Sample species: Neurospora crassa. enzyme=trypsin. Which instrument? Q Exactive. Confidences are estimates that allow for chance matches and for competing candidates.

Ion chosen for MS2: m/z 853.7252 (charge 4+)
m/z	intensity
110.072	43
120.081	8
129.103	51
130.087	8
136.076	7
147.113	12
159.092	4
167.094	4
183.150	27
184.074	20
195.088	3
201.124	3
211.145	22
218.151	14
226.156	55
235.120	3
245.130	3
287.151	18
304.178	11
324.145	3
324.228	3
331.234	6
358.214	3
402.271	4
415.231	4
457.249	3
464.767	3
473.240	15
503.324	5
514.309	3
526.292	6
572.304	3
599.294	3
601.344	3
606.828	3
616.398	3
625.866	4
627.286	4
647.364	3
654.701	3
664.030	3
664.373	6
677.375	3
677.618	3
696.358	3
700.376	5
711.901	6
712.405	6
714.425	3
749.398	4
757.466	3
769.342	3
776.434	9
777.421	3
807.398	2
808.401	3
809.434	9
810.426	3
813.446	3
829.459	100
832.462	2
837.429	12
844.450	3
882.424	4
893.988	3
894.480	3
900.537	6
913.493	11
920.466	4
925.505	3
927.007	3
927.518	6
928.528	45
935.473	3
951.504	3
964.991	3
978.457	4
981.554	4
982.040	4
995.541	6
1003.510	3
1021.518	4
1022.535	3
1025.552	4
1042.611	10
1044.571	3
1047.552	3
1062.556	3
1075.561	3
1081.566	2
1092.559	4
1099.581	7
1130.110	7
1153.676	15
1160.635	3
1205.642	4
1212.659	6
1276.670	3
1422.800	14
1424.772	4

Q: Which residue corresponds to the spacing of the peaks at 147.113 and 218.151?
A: Difference 71.038, in line with alanine (A) (residue mass 71.037).

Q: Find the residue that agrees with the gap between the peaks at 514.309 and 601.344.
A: The spacing comes out at 87.035. That corresponds to serine (S), residue mass 87.032.

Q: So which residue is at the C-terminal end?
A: Residue: lysine (K).

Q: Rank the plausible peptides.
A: FRPLSLDVPKPLFDVAGHPIIWHC[Carbamidomethyl]LTAIAK
Certainty: firm, 99%
Competing matches: n/a

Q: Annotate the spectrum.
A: 110.07 = imm. H | 120.08 = imm. F | 129.10 = y1-H2O | 130.09 = y1-NH3 | 147.11 = y1 | 159.09 = imm. W | 167.09 = int. GH-CO | 183.15 = int. PL-CO | 195.09 = int. GH | 201.12 = y2-NH3 | 211.15 = int. PL | 218.15 = y2 | 226.16 = int. PK | 235.12 = int. HP | 287.15 = b2-NH3 | 304.18 = b2 | 324.15 = int. WH | 324.23 = int. PII | 331.23 = y3 | 358.21 = int. PLF | 402.27 = y4 | 415.23 = b7^2 | 457.25 = y8^2 | 464.77 = b8^2 | 473.24 = int. PLFD | 503.32 = y5 | 514.31 = b4 | 572.30 = int. PLFDV | 601.34 = b5 | 606.83 = y10^2 | 616.40 = y6 | 625.87 = b11^2 | 647.36 = int. PIIWH | 664.03 = b18^3 | 711.90 = y12^2 | 712.41 = y12^2 iso1 | 714.43 = b6 | 776.43 = y7 | 807.40 = int. PIIWHC[Carbamidomethyl] | 813.45 = b14^2 | 829.46 = b7 | 844.45 = y15^2 | 893.99 = y16^2 | 913.49 = y8 | 927.01 = b17^2 | 928.53 = b8 | 951.50 = y17^2 | 995.54 = b18^2 | 1081.57 = y19^2 | 1099.58 = y9 | 1130.11 = y20^2 | 1153.68 = b10 | 1212.66 = y10 | 1422.80 = y12